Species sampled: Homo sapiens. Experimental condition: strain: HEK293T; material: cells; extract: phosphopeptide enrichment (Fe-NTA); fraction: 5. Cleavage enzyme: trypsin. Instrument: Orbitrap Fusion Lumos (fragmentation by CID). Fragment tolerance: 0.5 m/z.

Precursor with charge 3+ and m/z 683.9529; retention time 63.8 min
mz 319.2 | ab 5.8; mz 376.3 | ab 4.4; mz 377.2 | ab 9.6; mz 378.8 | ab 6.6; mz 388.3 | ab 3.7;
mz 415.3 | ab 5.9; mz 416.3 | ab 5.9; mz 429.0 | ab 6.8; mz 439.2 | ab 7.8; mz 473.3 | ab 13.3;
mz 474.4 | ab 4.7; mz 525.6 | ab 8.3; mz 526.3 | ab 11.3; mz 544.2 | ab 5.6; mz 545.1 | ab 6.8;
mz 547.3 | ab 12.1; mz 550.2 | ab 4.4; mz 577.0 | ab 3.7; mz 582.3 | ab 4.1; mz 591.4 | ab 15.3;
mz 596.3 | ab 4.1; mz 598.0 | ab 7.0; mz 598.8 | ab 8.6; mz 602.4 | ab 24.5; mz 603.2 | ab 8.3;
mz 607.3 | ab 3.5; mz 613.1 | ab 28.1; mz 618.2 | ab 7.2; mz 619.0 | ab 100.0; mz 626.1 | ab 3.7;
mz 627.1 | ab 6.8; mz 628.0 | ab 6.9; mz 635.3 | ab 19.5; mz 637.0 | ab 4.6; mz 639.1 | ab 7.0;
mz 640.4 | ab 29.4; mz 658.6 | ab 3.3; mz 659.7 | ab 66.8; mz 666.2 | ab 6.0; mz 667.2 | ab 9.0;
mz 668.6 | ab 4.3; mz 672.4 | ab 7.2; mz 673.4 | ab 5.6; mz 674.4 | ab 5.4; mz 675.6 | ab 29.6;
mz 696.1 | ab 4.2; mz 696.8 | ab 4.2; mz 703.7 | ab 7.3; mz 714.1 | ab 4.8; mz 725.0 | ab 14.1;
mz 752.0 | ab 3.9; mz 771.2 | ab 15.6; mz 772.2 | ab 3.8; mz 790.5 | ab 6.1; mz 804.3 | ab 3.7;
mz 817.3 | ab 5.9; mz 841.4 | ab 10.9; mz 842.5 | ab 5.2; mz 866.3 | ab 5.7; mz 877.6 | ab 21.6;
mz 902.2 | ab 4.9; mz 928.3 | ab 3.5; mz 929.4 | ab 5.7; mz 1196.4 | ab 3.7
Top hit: [+229.1629]-FPQGPPS[+79.9663]QMGS[+79.9663]PMGSR
Assignment confidence: 0.99
Modifications: a TMT 6/10/11-plex tag on the N-terminus, phosphorylation on S7 and phosphorylation on S11
Explained intensity: 35%
Cleavages seen: 5 of 15
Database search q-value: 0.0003
Neutral mass: 2048.837 Da
Ions assigned: 319.2 (y_3), 377.2 (b_1), 525.6 (b_8-H3PO4++), 547.3 (y_5), 550.2 (y_10-H3PO4++), 591.4 (b_9-H3PO4++), 598.8 (y_11-H3PO4++), 602.4 (b_3), 603.2 (b_3 isotope), 640.4 (b_9++), 659.7 (b_10-H2O++), 725.0 (y_13++), 752.0 (b_12-H3PO4++), 771.2 (y_7), 772.2 (y_7 isotope), 804.3 (y_8-H3PO4), 866.3 (b_13++), 1196.4 (y_11-H3PO4)